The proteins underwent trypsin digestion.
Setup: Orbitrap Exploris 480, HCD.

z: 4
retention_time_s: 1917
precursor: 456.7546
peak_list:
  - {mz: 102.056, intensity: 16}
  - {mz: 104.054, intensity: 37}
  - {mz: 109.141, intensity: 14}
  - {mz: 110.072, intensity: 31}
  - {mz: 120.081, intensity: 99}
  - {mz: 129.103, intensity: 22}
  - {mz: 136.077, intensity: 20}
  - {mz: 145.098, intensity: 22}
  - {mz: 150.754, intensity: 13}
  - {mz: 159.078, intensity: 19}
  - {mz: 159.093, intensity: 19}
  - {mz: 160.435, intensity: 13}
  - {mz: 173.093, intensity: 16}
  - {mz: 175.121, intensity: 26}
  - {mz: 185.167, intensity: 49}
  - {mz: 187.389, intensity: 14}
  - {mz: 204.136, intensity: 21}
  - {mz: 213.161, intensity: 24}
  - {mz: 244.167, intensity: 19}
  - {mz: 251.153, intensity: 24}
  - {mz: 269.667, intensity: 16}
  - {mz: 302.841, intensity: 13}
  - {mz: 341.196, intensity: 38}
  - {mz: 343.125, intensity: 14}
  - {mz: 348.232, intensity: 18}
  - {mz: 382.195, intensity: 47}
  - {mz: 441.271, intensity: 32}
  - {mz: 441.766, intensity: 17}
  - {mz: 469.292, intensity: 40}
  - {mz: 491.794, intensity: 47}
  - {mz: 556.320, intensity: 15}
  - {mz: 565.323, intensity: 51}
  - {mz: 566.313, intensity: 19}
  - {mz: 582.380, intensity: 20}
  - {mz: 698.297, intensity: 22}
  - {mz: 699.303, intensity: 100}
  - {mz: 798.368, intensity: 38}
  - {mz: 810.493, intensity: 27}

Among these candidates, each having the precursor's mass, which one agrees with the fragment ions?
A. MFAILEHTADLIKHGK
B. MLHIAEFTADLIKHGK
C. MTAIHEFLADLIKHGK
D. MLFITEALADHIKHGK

Choice B, MLHIAEFTADLIKHGK. Totals of matched b and y ions: 8 for A, 11 for B, 7 for C and 4 for D.

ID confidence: almost certain
Ions assigned:
102.056,immonium E
104.054,immonium M
110.072,immonium H
120.081,immonium F
129.103,y1-H2O
145.098,int. TA-CO
173.093,int. TA
204.136,y2
251.153,int. LH
341.196,y3
348.232,y6^2+
382.195,b3
441.271,y8^2+
469.292,y4
491.794,y9^2+
556.320,y10-H2O^2+
565.323,y10^2+
566.313,b5
582.380,y5
810.493,y7